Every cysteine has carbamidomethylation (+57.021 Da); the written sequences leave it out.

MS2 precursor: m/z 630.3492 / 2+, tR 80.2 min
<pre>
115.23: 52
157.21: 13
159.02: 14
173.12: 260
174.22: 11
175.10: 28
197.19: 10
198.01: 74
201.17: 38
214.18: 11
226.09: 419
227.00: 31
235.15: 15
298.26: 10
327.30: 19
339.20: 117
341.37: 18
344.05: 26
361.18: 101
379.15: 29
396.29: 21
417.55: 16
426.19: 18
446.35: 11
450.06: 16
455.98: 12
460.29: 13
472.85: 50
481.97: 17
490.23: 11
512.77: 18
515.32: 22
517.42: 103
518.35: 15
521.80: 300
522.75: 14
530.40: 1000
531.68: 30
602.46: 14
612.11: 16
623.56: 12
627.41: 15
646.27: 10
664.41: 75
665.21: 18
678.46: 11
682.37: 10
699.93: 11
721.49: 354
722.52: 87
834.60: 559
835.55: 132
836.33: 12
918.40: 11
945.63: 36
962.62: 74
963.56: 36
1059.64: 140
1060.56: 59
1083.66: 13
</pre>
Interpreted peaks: 175.10: y1 +R, 361.18: y2 +W, 517.42: y4 +GV, 664.41: y5 +F, 721.49: y6 +G, 834.60: y7 +L, 962.62: y8 +Q, 1059.64: y9 +P, 530.40: y9^2, 201.17: b2 +SI, 945.63: y8-NH3, 173.12: a2, 518.35: y4 M+1, 665.21: y5 M+1, 722.52: y6 M+1, 835.55: y7 M+1, 963.56: y8 M+1, 1060.56: y9 M+1
Proposed peptides:
1. SIPQLGFGVWR | 0.99
Calculated monoisotopic mass: 1258.6822 Da | Explained intensity: 66% | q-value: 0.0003 | Measured neutral mass: 1258.684 Da

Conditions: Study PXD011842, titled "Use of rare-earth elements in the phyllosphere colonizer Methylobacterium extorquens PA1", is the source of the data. Organism of origin: Methylorubrum extorquens PA1. The sample: strain: PA1; material: bacterial cells. Proteins were cut into peptides with trypsin. Run on Orbitrap Fusion, fragmented with HCD. Expect fragment mass errors of up to 0.5 m/z.